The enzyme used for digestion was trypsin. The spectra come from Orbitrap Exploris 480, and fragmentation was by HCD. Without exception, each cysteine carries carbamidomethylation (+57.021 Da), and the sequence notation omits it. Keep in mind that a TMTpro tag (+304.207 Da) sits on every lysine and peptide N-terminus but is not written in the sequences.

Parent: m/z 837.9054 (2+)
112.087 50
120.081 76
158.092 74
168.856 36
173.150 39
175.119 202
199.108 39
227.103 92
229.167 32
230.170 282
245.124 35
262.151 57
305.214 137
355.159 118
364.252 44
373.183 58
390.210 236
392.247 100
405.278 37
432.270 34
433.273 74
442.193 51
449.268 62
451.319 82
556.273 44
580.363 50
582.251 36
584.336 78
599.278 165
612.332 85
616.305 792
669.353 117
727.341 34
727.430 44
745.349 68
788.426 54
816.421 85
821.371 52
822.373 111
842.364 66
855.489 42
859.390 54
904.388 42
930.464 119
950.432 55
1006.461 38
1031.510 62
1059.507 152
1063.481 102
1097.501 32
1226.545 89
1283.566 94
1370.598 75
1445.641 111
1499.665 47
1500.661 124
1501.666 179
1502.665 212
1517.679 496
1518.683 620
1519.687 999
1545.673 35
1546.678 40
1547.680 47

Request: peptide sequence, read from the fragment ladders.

The 2+ precursor at m/z 837.9054 corresponds to a neutral mass of 1673.796 Da.

y-ion series, C-terminus onward, starting at 19.018 (water plus a proton):
y1 175.119: +156.101 = R
y2 262.151: +87.032 = S
y3 390.210: +128.059 = Q
y5 616.305: +226.095 = a mass that would fit E + P
y6 745.349: +129.044 = E
y7 859.390: +114.041 = N
y8 1006.461: +147.071 = F
y9 1063.481: +57.020 = G
y10 1226.545: +163.064 = Y
y11 1283.566: +57.021 = G
What remains between the final y ion and the whole peptide (MH+)? 391.24 = S with the terminal +304.21

Starting from a proton (1.007), the b series reads from the N-terminus:
b1 392.247: +391.240 = S with the terminal +304.21
b2 449.268: +57.021 = G
b3 612.332: +163.064 = Y
b4 669.353: +57.021 = G
b5 816.421: +147.068 = F
b6 930.464: +114.043 = N
b7 1059.507: +129.043 = E

Reading, N- to C-terminus: SGYGFNE(226.095 Da)QSR (unresolved stretches are given as masses).

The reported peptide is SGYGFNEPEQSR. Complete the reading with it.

The gap of 226.095 is PE, calculated 226.095.
Calculated mass 1673.797 Da; observed 1673.796 Da.

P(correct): 0.99
Fragment ions: 175.12 = y1; 262.15 = y2; 390.21 = y3; 616.31 = y5; 745.35 = y6; 859.39 = y7; 1006.46 = y8; 1063.48 = y9; 1226.55 = y10; 1283.57 = y11; 392.25 = b1; 449.27 = b2; 612.33 = b3; 669.35 = b4; 816.42 = b5; 930.46 = b6; 1059.51 = b7; 158.09 = y1-NH3; 245.12 = y2-NH3; 599.28 = y5-NH3; 727.34 = y6-H2O; 842.36 = y7-NH3; 364.25 = a1; 584.34 = a3; 788.43 = a5; 1031.51 = a7; 355.16 = internal-PEQ; 442.19 = internal-PEQS; 112.09 = immonium R-NH3; 120.08 = immonium F; 305.21 = cleaved tag